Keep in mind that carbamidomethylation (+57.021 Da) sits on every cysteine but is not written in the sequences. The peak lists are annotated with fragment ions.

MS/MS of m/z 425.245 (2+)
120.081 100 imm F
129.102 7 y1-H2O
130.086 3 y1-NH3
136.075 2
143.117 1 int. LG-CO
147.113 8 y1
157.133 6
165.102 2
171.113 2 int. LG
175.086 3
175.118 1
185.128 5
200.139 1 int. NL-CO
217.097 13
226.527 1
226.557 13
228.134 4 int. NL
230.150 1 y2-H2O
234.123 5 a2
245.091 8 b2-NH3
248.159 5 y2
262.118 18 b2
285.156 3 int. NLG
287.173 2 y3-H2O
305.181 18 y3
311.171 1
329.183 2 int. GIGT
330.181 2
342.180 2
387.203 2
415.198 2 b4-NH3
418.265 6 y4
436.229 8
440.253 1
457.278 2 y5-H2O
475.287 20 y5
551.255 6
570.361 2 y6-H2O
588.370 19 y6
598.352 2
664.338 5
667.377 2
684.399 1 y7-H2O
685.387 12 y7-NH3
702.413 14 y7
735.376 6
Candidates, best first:
1. FNLGIGTK [0.99]
Neutral mass: 848.475 Da; Order taken from the database: none

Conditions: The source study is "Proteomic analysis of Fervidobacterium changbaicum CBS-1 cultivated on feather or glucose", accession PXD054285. The biological source of the sample is Fervidobacterium changbaicum. Conditions of this sample: strain: CBS-1; genome: CP026721. The digest was prepared with trypsin. Spectra from Orbitrap Exploris 480.